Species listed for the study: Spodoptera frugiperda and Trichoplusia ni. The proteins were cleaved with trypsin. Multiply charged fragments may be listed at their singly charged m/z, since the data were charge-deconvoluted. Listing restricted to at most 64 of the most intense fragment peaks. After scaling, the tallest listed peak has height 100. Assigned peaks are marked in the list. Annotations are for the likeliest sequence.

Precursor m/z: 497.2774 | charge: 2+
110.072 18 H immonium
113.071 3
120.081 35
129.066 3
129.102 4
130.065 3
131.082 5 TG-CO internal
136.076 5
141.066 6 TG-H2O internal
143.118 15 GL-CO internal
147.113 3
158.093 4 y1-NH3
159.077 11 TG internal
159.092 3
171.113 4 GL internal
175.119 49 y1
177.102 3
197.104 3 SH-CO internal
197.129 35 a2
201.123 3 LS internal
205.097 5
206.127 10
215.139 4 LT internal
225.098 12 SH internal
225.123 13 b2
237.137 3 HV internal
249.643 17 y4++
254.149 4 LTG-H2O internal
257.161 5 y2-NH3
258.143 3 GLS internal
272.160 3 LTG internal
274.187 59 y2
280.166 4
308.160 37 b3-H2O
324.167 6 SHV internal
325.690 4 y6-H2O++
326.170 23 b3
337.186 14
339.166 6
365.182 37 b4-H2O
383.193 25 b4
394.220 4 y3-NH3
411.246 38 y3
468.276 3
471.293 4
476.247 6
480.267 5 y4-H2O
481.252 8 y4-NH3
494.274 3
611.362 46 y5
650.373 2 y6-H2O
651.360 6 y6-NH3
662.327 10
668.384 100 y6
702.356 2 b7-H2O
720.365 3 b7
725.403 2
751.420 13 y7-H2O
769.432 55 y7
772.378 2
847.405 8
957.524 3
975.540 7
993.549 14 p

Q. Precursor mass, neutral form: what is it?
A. Subtract 1.00728 from the m/z and multiply the result by 2: 992.540 Da.

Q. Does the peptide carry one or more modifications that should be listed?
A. Yes, this peptide carries cyclisation to pyroglutamate on the N-terminus.

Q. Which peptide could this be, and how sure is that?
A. (pyro)-QLTGLSHVR 0.99

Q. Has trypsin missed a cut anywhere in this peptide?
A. Zero missed sites.